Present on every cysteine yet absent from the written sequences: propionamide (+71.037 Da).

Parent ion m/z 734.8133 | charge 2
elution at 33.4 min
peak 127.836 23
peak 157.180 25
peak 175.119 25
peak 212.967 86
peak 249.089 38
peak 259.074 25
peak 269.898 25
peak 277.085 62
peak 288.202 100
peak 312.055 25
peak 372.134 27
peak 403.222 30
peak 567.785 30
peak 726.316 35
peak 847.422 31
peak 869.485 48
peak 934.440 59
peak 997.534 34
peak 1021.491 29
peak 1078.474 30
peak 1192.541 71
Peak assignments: y1+ +R = 175.119, y2+ +L = 288.202, y7+ = 847.422, y8+ +S = 934.440, y9+ +S = 1021.491, y11+ +NG = 1192.541, b2+ +M[Oxidation]E = 277.085, b2-H2O+ = 259.074, a2+ = 249.089
Possible sequences:
1) M[Oxidation]ENGSSLSDEDLR, probability 99%
Mods: oxidation on M1
Monoisotopic mass: 1467.6148 Da
Share of listed intensity explained: 51%
Bond coverage: 6 of 12
Neutral mass: 1467.612 Da
Order not shown by the fragments: M1-E2, N3-G4, L7-D11

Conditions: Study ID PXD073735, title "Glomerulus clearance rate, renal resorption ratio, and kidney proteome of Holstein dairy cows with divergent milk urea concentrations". Sample: Bos taurus. Digestion of the proteins employed trypsin. Data acquired on Q Exactive HF.